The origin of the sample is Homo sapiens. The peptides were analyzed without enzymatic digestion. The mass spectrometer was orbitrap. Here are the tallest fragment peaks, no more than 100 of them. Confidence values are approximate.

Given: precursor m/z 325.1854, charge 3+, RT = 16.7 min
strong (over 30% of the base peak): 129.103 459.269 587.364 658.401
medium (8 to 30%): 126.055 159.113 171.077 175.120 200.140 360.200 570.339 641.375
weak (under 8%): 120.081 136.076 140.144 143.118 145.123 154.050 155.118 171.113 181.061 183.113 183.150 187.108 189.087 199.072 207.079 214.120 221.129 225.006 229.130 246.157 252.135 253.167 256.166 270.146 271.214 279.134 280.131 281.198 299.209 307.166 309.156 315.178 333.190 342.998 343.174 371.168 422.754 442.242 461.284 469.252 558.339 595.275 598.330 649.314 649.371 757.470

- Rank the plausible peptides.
  ESVAKVNAR, secure, 99%

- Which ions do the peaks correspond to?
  {"y1": 175.120, "y2": 246.157, "y3": 360.200, "y4": 459.269, "y5": 587.364, "y6": 658.401, "y7": 757.470, "y8^2+": 422.754, "y2-NH3": 229.130, "y3-NH3": 343.174, "y4-NH3": 442.242, "y5-NH3": 570.339, "y6-NH3": 641.375, "b2-H2O": 199.072, "a2": 189.087, "internal-VA-CO": 143.118, "internal-SV-CO": 159.113, "internal-VA": 171.113, "internal-SV": 187.108, "internal-AK": 200.140, "internal-VN": 214.120, "internal-VAK": 299.209}

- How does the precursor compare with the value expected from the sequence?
  The calculated m/z is 325.1857, so the error is -0.9 ppm.

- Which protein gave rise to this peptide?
  Sciellin (SCEL, O95171), residues 331 to 339.